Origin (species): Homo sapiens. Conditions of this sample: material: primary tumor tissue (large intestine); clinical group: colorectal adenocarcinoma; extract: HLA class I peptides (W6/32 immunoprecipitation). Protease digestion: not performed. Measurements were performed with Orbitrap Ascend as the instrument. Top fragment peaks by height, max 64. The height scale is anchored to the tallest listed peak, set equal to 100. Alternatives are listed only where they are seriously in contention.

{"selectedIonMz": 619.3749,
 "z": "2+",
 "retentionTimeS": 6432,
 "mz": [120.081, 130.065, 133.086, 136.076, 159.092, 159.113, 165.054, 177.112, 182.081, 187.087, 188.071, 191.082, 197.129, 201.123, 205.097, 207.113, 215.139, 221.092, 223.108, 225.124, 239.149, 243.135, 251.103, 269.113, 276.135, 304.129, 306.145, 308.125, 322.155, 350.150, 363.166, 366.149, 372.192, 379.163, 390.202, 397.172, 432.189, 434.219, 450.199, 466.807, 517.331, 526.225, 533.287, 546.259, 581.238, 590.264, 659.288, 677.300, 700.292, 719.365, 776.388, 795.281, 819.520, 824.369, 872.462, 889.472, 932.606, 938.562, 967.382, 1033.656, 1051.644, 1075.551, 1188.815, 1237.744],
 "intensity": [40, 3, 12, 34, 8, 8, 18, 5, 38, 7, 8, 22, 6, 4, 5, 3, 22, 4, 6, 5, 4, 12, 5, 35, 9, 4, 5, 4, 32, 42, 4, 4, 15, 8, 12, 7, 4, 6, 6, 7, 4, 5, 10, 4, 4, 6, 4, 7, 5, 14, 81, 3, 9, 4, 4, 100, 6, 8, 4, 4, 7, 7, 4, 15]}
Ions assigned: imm(W) (159.092) | a(2)+ (159.113) | y(1)-H2O+ (187.087) | y(1)+ (205.097) | y(2)+ (306.145) | b(8)++ (466.807) | b(9)++ (517.331) | b(7)+ (819.520) | b(8)+ (932.606) | y(7)+ (938.562) | b(9)+ (1033.656) | y(8)+ (1051.644) | precursor+ (1237.744)
Best hit: SVLHRLLLTW - 0.90
PTMs: none
Explained intensity: 12%
Protein: HEAT repeat-containing protein 5B (HEATR5B, Q9P2D3)
Protein's organism: Homo sapiens
Measured neutral mass: 1236.735 Da
Order not fixed by the main ion series: S1-V2, H4-L7
Probable co-eluting peptide: YWIGWVRQM (2+), giving b(2)+ (350.150) | y(3)+ (434.219) | y(4)+ (533.287) | y(5)+ (719.365) | y(6)+ (776.388) | y(7)+ (889.472) | y(8)+ (1075.551)